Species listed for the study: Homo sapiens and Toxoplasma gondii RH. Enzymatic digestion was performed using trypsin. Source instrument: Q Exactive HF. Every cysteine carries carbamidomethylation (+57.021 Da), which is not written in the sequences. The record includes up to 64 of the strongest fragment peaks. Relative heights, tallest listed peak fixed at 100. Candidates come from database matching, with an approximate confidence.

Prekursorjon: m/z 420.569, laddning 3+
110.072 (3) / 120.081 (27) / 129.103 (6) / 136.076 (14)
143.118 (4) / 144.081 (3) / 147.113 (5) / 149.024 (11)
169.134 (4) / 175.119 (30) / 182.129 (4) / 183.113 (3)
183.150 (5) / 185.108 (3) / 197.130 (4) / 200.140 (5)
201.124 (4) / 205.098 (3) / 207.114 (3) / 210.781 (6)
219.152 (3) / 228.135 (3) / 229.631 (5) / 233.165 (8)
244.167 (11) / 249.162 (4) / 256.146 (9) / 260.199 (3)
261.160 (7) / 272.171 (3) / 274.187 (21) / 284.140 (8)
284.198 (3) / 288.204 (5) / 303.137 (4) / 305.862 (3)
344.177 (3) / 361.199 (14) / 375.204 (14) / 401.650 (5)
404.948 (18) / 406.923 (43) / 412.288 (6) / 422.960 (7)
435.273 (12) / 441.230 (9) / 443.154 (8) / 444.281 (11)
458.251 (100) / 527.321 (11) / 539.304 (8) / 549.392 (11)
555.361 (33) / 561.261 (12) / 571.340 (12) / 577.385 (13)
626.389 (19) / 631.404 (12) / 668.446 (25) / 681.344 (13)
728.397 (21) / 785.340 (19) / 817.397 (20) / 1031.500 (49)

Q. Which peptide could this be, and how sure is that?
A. QVFISNLPWR, almost certain

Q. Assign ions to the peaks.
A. y1 175.119, y2 361.199, y3 458.251, y3²⁺ 229.631, y4 571.340, b2 228.135, b3 375.204, y2-NH3 344.177, y3-NH3 441.230, a2 200.140, imm(F) 120.081

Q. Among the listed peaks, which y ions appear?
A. y1, y2, y3 and y4.

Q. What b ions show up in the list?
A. b2 and b3.